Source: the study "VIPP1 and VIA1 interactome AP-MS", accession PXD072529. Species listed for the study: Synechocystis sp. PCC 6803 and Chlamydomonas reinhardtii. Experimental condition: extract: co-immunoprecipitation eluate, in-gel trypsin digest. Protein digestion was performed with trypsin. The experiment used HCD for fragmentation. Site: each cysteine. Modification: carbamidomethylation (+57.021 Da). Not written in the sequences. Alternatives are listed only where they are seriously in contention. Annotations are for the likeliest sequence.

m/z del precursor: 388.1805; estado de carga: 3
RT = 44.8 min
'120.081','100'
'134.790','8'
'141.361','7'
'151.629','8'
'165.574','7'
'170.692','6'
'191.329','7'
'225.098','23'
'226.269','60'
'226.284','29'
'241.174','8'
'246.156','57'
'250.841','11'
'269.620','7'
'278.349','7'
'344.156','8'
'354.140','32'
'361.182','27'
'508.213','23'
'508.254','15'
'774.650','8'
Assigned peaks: y(2) 246.156 | y(3) 361.182 | y(4) 508.254 | b(2) 225.098 | b(3) 354.140 | b(5) 508.213 | y(3)-NH3 344.156 | Imm-F 120.081
ID: SHEPGFFDAR (99%)
Mods: none
Formula: C52H71N15O16
Matched intensity: 62%
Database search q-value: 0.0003
Protein: Guanylate kinase 1 (CHLRE_08g377350v5, A0A2K3DHS7)
Location: 915-924
Organism: Chlamydomonas reinhardtii
Observed mass: 1161.520 Da